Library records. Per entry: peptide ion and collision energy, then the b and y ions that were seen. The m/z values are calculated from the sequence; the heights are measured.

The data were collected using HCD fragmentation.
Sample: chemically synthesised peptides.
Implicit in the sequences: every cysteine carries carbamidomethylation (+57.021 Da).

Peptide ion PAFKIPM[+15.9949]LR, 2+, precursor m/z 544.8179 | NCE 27
[169.097,476] b2+
[175.119,82] y1+
[316.166,322] b3+
[387.239,81] y6++
[444.261,339] b4+
[460.773,404] y7++
[496.292,327] y8++
[532.291,999] y4+
[557.345,453] b5+
[645.375,509] y5+
[773.470,364] y6+
[920.539,310] y7+
[991.576,88] y8+

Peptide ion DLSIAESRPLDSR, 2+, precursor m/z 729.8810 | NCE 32
[175.119,41] y1+
[229.118,33] b2+
[262.151,999] y2+
[316.150,59] b3+
[377.178,8] y3+
[415.728,96] y7++
[429.234,8] b4+
[480.249,6] y8++
[500.271,9] b5+
[515.767,10] y9++
[572.309,10] y10++
[587.315,67] y5+
[615.826,24] y11++
[629.314,6] b6+
[672.367,243] y12++
[830.448,13] y7+
[872.447,41] b8+
[959.490,6] y8+
[969.500,10] b9+
[1030.528,11] y9+
[1082.584,72] b10+
[1197.611,690] b11+
[1284.643,12] b12+

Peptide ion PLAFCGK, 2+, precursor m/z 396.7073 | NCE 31
[147.113,121] y1+
[204.134,160] y2+
[211.144,264] b2+
[282.181,86] b3+
[364.165,523] y3+
[429.250,22] b4+
[511.233,288] y4+
[582.270,999] y5+
[695.354,604] y6+

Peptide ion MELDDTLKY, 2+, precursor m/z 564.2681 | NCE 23
[182.081,203] y1+
[261.090,735] b2+
[310.176,120] y2+
[374.174,89] b3+
[423.260,23] y3+
[434.227,22] y7++
[473.731,35] b8++
[489.201,40] b4+
[498.748,12] y8++
[524.308,50] y4+
[604.228,29] b5+
[639.335,82] y5+
[705.276,50] b6+
[754.362,273] y6+
[818.360,103] b7+
[867.446,999] y7+
[946.455,91] b8+
[996.488,368] y8+

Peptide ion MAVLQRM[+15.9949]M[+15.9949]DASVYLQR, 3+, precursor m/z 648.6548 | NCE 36
[175.119,266] y1+
[203.085,999] b2+
[302.153,387] b3+
[303.178,32] y2+
[416.262,157] y3+
[579.325,354] y4+
[678.393,193] y5+
[765.425,422] y6+
[821.906,208] y13++
[836.462,480] y7+
[871.440,85] y14++
[906.958,87] y15++
[951.489,117] y8+
[1098.525,22] y9+

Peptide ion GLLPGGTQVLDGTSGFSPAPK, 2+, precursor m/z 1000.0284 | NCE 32
[147.113,57] y1+
[171.113,205] b2+
[244.166,874] y2+
[284.197,104] b3+
[315.203,75] y3+
[412.255,640] y4+
[438.271,7] b5+
[499.287,365] y5+
[596.340,22] b7+
[646.356,50] y6+
[702.362,8] y14++
[703.377,147] y7+
[724.399,23] b8+
[790.409,202] y8+
[809.907,7] y17++
[823.467,46] b9+
[858.434,999] y18++
[891.457,96] y9+
[914.976,116] y19++
[936.551,11] b10+
[948.479,648] y10+
[1063.505,543] y11+
[1108.600,5] b12+
[1176.589,709] y12+
[1275.658,284] y13+
[1403.717,90] y14+
[1504.764,47] y15+
[1561.786,53] y16+
[1618.807,76] y17+
[1715.860,200] y18+

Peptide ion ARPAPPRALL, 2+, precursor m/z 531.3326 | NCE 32
[132.102,69] y1+
[228.146,385] b2+
[245.186,32] y2+
[247.148,18] b5++
[333.719,53] y6++
[373.725,105] b7++
[396.235,65] b4+
[409.243,15] b8++
[417.763,126] y8++
[465.785,84] b9++
[493.288,19] b5+
[495.814,39] y9++
[569.377,15] y5+
[666.430,198] y6+
[737.467,47] y7+
[817.479,30] b8+
[834.520,999] y8+

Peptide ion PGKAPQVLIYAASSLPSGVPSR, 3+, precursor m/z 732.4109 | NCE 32
[155.081,9] b2+
[175.119,39] y1+
[283.176,53] b3+
[339.700,18] b7++
[350.193,183] y7++
[354.214,41] b4+
[359.204,124] y3+
[396.242,85] b8++
[406.735,18] y8++
[452.784,40] b9++
[515.294,52] y5+
[534.316,31] b10++
[569.835,47] b11++
[579.325,36] b6+
[602.326,94] y6+
[605.353,39] b12++
[678.393,76] b7+
[699.378,999] y7+
[791.477,97] b8+
[812.462,78] y8+
[899.495,119] y9+
[904.561,60] b9+
[986.527,134] y10+
[1057.564,98] y11+
[1067.625,15] b10+
[1128.601,58] y12+
[1138.662,15] b11+
[1291.664,55] y13+

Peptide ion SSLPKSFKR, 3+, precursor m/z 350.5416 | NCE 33
[175.071,92] b2+
[175.119,801] y1+
[269.161,26] y4++
[303.214,56] y2+
[333.208,114] y5++
[381.735,575] y6++
[438.277,55] y7++
[450.282,143] y3+
[481.793,31] y8++
[537.314,999] y4+
[665.409,576] y5+
[762.462,341] y6+

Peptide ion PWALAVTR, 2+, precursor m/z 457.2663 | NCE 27
[175.119,23] y1+
[276.167,17] y2+
[280.182,1] y5++
[284.139,358] b2+
[355.176,161] b3+
[375.235,47] y3+
[408.740,20] y7++
[446.272,174] y4+
[468.261,29] b4+
[539.298,15] b5+
[559.356,259] y5+
[630.393,999] y6+
[638.366,6] b6+
[739.414,1] b7+
[816.473,390] y7+

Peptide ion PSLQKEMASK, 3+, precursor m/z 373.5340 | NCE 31
[147.113,999] y1+
[185.092,327] b2+
[234.145,990] y2+
[298.176,173] b3+
[305.182,491] y3+
[426.235,317] b4+
[436.222,739] y4+
[467.755,274] y8++
[511.271,505] y9++
[565.265,493] y5+
[693.360,326] y6+
[821.419,282] y7+